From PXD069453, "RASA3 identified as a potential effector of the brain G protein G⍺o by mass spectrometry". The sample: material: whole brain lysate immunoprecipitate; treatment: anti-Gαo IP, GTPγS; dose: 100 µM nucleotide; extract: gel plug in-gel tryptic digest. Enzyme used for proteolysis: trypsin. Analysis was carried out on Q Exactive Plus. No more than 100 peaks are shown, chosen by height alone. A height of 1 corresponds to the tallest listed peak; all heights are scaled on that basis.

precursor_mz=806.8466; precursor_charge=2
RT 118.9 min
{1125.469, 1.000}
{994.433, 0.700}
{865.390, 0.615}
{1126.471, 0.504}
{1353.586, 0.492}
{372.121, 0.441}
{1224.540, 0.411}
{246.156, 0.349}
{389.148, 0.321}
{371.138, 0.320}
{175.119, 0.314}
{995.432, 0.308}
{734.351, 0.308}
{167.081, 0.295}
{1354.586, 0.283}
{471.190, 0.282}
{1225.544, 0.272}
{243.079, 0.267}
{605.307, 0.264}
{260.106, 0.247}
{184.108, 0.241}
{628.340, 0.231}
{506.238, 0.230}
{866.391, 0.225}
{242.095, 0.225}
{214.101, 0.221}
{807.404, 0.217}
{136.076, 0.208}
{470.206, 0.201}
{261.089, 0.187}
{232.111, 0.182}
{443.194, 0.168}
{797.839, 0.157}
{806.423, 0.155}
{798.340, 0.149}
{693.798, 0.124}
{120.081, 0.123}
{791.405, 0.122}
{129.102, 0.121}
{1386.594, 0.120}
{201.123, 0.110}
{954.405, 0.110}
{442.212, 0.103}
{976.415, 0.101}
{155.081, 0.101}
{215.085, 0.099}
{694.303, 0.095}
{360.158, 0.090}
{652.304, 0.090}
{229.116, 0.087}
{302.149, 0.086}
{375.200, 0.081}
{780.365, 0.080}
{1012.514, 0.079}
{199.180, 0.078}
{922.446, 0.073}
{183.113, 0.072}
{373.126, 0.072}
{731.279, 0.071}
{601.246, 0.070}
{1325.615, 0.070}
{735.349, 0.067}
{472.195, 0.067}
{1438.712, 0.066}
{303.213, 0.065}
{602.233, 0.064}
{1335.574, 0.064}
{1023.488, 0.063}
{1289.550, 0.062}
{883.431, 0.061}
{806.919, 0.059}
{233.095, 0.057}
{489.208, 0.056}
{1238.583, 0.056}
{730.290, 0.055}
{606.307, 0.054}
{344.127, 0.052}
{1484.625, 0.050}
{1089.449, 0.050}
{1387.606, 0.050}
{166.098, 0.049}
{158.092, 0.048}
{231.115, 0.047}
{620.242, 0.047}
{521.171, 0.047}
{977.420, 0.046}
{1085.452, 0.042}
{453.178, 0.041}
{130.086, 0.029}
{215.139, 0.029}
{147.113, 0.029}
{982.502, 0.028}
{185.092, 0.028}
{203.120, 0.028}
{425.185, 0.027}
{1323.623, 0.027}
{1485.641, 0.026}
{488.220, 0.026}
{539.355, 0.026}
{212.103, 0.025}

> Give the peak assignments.
175.119 y(1)+; 246.156 y(2)+; 375.200 y(3)+; 506.238 y(4)+; 605.307 y(5)+; 734.351 y(6)+; 865.390 y(7)+; 994.433 y(8)+; 1125.469 y(9)+; 1224.540 y(10)+; 1353.586 y(11)+; 1484.625 y(12)+; 260.106 b(2)+; 389.148 b(3)+; 488.220 b(4)+; 158.092 y(1)-NH3+; 489.208 y(4)-NH3+; 976.415 y(8)-H2O+; 1335.574 y(11)-H2O+; 242.095 b(2)-H2O+; 243.079 b(2)-NH3+; 371.138 b(3)-H2O+; 372.121 b(3)-NH3+; 470.206 b(4)-H2O+; 471.190 b(4)-NH3+; 601.246 b(5)-H2O+; 602.233 b(5)-NH3+; 730.290 b(6)-H2O+; 731.279 b(6)-NH3+; 1089.449 b(9)-H2O+; 232.111 a(2)+; 797.839 precursor-H2O++; 201.123 int(EV-CO); 203.120 int(VM-CO); 229.116 int(EV); 231.115 int(VM); 233.095 int(ME-CO); 261.089 int(ME); 360.158 int(MEV); 521.171 int(MEME); 373.126 b(3)-NH3+ 13C; 472.195 b(4)-NH3+ 13C; 606.307 y(5)+ 13C; 735.349 y(6)+ 13C; 798.340 precursor-H2O++ 13C; 866.391 y(7)+ 13C; 977.420 y(8)-H2O+ 13C; 995.432 y(8)+ 13C; 1126.471 y(9)+ 13C; 1225.544 y(10)+ 13C; 1354.586 y(11)+ 13C

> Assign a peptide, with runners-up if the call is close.
- QMEVMEMEVMEAR [99%]

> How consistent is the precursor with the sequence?
Theoretical m/z = 806.8455, thus error = +1.3 ppm.